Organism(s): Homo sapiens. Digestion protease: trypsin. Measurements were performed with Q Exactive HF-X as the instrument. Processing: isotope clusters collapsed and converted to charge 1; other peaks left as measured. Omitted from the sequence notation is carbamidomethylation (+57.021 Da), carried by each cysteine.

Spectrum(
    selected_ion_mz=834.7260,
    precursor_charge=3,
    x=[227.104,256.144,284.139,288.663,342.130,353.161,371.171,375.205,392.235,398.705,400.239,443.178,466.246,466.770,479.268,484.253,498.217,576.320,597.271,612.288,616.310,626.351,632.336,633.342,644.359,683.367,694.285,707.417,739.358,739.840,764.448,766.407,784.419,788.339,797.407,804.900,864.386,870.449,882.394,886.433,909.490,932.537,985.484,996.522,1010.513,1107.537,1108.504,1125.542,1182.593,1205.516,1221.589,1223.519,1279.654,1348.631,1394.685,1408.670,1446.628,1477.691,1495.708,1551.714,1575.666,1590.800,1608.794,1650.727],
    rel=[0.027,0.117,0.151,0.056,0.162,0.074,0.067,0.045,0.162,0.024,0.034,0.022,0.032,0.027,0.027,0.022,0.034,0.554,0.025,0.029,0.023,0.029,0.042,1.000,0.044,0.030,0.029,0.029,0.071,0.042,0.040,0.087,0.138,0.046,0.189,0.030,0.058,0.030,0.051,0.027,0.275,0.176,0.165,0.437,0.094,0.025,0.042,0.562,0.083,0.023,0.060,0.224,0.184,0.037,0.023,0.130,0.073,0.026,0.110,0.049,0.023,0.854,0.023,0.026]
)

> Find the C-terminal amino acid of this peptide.
It is arginine (R).

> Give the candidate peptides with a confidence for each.
AS[Phospho]PR[Label:13C(6)]PWTPEDPWSLYGPSPGGR[Label:13C(6)] [99%]

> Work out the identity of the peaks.
int. PE (227.104), int. PW-CO (256.144), int. PW (284.139), y_6^2+ (288.663), int. PED (342.130), int. PWS-H2O (353.161), int. PWS (371.171), y_4-NH3 (375.205), y_4 (392.235), y_8^2+ (398.705), b_4-H3PO4 (400.239), int. TPED (443.178), y_5 (479.268), int. PWSL (484.253), b_4 (498.217), y_6 (576.320), y_7-NH3 (616.310), y_7 (633.342), int. PR[Label:13C(6)]PWT (644.359), b_6-H3PO4 (683.367), b_7-H3PO4 (784.419), b_13-H2O^2+ (788.339), b_14-H3PO4^2+ (804.900), b_7-H2O (864.386), b_7 (882.394), b_15-H3PO4^2+ (886.433), y_9 (909.490), y_10 (996.522), b_9-H3PO4 (1010.513), b_10-H3PO4 (1125.542), y_11 (1182.593), b_10-H2O (1205.516), b_10 (1223.519), y_12 (1279.654), y_13 (1394.685), b_12-H3PO4 (1408.670), b_13-H3PO4 (1495.708), b_13-H2O (1575.666), b_14-H3PO4 (1608.794)

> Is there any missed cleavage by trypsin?
Zero missed sites.